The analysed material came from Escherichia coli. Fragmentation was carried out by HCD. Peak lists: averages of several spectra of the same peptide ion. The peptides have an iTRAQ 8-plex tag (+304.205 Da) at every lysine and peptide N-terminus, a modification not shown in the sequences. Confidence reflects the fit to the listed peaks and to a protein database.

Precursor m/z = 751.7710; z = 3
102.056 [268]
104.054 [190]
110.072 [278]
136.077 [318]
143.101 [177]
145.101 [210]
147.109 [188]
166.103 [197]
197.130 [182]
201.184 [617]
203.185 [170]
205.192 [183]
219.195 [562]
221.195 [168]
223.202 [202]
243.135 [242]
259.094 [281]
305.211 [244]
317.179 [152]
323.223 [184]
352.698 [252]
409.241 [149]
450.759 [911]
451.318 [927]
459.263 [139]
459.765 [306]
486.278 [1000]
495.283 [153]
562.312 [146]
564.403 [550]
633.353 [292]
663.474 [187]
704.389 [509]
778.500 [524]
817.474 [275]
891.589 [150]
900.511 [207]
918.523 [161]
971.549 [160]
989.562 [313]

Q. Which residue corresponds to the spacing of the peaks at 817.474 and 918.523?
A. The gap amounts to 101.049; the matching residue is threonine (T) at residue mass 101.048.

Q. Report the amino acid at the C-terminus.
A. K = lysine.

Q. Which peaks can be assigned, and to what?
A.
451.318  y1
564.403  y2
778.500  y4
704.389  b5
989.562  b8
633.353  b4
817.474  b6
102.056  imm. E
305.211  whole tag
900.511  b7-H2O
104.054  imm. M
663.474  y3
918.523  b7
971.549  b8-H2O
891.589  y5
562.312  b3

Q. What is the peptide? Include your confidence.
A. GAEAALTALEMIN[+0.9840]VLK
Confidence: very strong, 99%

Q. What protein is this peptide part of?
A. 6,7-dimethyl-8-ribityllumazine synthase (ribE, P61714), residues 137 to 152.